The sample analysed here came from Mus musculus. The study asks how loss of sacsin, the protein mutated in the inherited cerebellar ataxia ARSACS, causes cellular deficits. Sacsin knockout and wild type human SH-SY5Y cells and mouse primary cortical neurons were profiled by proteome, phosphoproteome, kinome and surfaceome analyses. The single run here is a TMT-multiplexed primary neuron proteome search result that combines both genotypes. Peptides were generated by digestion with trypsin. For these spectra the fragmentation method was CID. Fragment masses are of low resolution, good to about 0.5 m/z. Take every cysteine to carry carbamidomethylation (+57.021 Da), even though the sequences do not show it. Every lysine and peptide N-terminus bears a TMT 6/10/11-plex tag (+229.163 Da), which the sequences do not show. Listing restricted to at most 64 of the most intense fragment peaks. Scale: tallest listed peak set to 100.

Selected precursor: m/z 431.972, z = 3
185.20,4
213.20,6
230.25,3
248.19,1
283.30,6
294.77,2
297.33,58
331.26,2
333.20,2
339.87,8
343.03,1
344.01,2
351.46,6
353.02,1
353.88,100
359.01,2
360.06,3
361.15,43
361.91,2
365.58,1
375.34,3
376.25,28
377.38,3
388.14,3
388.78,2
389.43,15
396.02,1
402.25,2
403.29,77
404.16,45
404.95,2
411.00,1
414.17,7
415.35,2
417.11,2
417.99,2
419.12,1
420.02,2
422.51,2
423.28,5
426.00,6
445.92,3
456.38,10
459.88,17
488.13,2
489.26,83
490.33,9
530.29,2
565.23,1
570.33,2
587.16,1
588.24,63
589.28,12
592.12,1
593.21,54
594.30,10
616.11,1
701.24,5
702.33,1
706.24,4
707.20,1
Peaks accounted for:
376.25	y(1) +K
489.26	y(2) +I
588.24	y(3) +V
701.24	y(4) +I
456.38	b(2) +IL
593.21	b(3) +H
297.33	b(3)(2+)
706.24	b(4) +I
353.88	b(4)(2+)
403.29	b(5)(2+) +V
459.88	b(6)(2+) +I
426.00	p-18(3+)
377.38	y(1) isotope
490.33	y(2) isotope
589.28	y(3) isotope
594.30	b(3) isotope
702.33	y(4) isotope
707.20	b(4) isotope
Likeliest peptide: ILHIVIK
Confidence in the match: 0.70
Other candidates: LLHLVLK, 0.30
These differ only by I and L, which have the same mass.
Measured neutral mass: 1292.894 Da